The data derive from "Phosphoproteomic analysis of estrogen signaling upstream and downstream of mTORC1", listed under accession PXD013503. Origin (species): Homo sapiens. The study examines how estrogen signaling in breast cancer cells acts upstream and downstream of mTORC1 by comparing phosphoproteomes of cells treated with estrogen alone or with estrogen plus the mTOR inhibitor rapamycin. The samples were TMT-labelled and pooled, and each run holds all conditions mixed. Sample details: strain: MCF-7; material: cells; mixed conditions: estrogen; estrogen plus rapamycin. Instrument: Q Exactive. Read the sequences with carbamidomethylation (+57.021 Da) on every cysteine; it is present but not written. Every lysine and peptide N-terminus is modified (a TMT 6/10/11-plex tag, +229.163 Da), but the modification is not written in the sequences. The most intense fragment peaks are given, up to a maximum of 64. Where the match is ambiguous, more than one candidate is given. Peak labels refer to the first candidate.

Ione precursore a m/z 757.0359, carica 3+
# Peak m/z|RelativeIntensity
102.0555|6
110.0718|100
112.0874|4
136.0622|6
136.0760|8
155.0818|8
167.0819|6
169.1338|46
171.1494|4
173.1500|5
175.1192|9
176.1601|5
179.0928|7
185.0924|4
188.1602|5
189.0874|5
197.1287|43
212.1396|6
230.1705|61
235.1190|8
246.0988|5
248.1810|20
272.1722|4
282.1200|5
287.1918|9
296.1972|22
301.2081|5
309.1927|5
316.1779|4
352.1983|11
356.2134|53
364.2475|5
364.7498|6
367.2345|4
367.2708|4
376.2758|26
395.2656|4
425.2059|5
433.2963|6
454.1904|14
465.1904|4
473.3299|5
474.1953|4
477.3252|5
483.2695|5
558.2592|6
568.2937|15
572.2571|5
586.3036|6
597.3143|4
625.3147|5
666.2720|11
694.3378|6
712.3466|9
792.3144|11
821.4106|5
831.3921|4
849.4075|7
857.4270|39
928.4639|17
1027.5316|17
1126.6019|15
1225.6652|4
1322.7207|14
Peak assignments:
y1 +R: 175.1192
y2 +P: 272.1722
y5 +GGP: 483.2695
y6 +N: 597.3143
y8 +PY: 857.4270
y9 +A: 928.4639
y10 +V: 1027.5316
y11 +V: 1126.6019
y12 +V: 1225.6652
y13 +P: 1322.7207
b1 +G: 287.1918
b2 +S[Phospho]: 454.1904
b4 +PD: 666.2720
b7++ +GSH: 474.1953
b9++ +PV: 572.2571
y3-NH3: 352.1983
b2-H3PO4: 356.2134
b4-H3PO4: 568.2937
b5-H3PO4: 625.3147
b6-H3PO4: 712.3466
b6-H2O: 792.3144
b7-H3PO4: 849.4075
b7-H3PO4++: 425.2059
b7-H2O++: 465.1904
int GP: 155.0818
int PV-CO: 169.1338
int PV: 197.1287
int HP: 235.1190
int GSH: 282.1200
int PVV: 296.1972
int VVAP: 367.2345
int PVVV: 395.2656
Imm-H: 110.0718
Imm-R-NH3: 112.0874
Imm-Y: 136.0760
cleaved tag: 230.1705
Peptide call: GS[Phospho]PDGSHPVVVAPYNGGPPR
How sure: 0.99
Monoisotopic mass: 2268.0891 Da
Mass error: -1.4 ppm
Matched intensity: 77%
From protein: Krueppel-like factor 4 (KLF4, O43474)
Organism: Homo sapiens
Observed mass: 2268.086 Da
Residues the ladder does not order: P3-D4, G5-H7, P13-Y14, G16-P18